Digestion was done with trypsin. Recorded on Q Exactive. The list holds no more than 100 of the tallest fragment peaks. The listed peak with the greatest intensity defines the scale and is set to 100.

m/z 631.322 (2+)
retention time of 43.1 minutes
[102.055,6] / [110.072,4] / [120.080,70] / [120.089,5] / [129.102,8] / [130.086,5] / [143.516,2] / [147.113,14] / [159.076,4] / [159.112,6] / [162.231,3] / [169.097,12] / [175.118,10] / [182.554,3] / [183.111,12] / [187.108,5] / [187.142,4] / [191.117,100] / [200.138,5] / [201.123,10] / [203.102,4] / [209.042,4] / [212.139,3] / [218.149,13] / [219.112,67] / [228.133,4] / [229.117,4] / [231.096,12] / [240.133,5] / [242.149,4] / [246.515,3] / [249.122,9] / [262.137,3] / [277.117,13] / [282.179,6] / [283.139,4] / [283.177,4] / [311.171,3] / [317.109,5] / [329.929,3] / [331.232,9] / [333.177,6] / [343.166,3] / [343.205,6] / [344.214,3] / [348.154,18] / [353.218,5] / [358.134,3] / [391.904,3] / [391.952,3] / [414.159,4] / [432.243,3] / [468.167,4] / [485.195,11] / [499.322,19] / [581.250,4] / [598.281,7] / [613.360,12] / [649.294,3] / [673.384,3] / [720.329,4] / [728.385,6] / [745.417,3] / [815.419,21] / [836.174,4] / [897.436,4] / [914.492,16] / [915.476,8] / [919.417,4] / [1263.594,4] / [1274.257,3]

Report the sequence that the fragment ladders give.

The 2+ precursor at m/z 631.322 corresponds to a neutral mass of 1260.629 Da.

The y series goes from the C-terminus, and its starting value is water plus a proton (19.018):
y1 147.113: +128.095 = K
y2 218.149: +71.036 = A
y3 331.232: +113.083 = L/I
y5 499.322: +168.090 = perhaps A + P (order unknown)
y6 613.360: +114.038 = N
y7 728.385: +115.025 = D
y8 815.419: +87.034 = S
y9 914.492: +99.073 = V
What is left from the last y ion to MH+: 347.14 = a stretch of undetermined residues

b-ion series, N-terminus onward, starting at 1.007 (a proton):
b2 219.112: +218.105 = perhaps A + F (order unknown)
b3 348.154: +129.042 = E

The steps fix (218.105 Da)EVSDN(168.090 Da)LAK, where a mass stands for residues that they leave open. I and L are not distinguished.

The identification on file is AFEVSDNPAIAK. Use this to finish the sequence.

218.105 Da is AF, whose residues add up to 218.106.
168.090 Da is PA, whose residues add up to 168.090.
Its calculated mass is 1260.635 Da, and the precursor gives 1260.629.

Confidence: almost certain
Peak assignments:
- 147.113: y1
- 218.149: y2
- 331.232: y3
- 499.322: y5
- 613.360: y6
- 728.385: y7
- 815.419: y8
- 914.492: y9
- 219.112: b2
- 348.154: b3
- 129.102: y1-H2O
- 130.086: y1-NH3
- 200.138: y2-H2O
- 201.123: y2-NH3
- 191.117: a2
- 159.112: int. VS-CO
- 169.097: int. PA
- 187.108: int. VS
- 229.117: int. EV
- 249.122: int. FE-CO
- 277.117: int. FE
- 282.179: int. PAI
- 283.139: int. NPA
- 317.109: int. SDN
- 353.218: int. PAIA
- 414.159: int. SDNP
- 102.055: E immonium
- 120.080: F immonium